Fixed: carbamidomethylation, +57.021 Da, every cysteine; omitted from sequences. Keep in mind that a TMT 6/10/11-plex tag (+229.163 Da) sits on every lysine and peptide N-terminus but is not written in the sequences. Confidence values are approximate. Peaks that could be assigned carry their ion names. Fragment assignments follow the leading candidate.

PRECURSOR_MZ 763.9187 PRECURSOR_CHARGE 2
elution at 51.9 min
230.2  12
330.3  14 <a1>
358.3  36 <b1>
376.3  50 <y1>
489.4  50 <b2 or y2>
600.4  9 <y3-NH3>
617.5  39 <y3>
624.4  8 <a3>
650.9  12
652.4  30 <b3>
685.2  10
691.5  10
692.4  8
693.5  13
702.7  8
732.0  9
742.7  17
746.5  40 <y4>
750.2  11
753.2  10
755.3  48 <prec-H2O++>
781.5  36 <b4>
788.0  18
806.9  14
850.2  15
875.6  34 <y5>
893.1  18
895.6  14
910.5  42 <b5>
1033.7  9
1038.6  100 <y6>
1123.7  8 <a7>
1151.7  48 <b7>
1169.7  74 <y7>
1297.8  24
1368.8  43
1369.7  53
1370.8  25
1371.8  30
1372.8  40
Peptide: QMYEEQIK (confident, 99%)
Mods: only the fixed ones
Chemical formula: C62[13C]8H113N13[15N]2O20S
Precursor error: +0.8 ppm
Explained intensity: 61%
Cleavages seen: 6 of 7
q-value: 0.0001
Species: Homo sapiens
Stretches of unproven order: Q6-I7

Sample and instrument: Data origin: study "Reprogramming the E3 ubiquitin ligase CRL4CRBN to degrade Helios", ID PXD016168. The sample is from Homo sapiens. Recorded for this sample: run type: fraction series; strain: Jurkat; material: cells; health: T-cell acute lymphoblastic leukemia cell line; time: 4 hours; tmt channels: vehicle (DMSO) x3, ALV1 1 µM, ALV2 1 µM; fraction: 17. enzyme=trypsin. Instrument and fragmentation method: Orbitrap Fusion Lumos, CID. Fragment masses are of low resolution, good to about 0.5 m/z.